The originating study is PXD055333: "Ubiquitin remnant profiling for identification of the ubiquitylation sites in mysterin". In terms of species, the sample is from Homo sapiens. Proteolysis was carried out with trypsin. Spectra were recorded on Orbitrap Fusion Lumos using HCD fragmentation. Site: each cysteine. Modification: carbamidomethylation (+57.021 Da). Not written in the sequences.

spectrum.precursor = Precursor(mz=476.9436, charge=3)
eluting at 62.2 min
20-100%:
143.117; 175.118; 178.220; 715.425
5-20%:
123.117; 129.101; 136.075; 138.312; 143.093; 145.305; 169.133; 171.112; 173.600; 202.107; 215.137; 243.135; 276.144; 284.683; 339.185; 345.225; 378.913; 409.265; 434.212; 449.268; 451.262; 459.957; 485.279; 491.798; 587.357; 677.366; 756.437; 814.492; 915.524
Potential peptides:
1. GLLETTVQK[GG]VAR	99%
Chemical formula: C61H109N19O20; Mass error: -0.5 ppm; Share of listed intensity explained: 30%; Bond coverage: 7 of 11; Source protein: U4/U6.U5 tri-snRNP-associated protein 1 (SART1, O43290); Observed mass: 1427.809 Da
Peak labels: 175.118 is y1+, 345.225 is y3+, 587.357 is y4+, 715.425 is y5+, 814.492 is y6+, 915.524 is y7+, 171.112 is b2+, 449.268 is y7-H2O++, 143.117 is a2+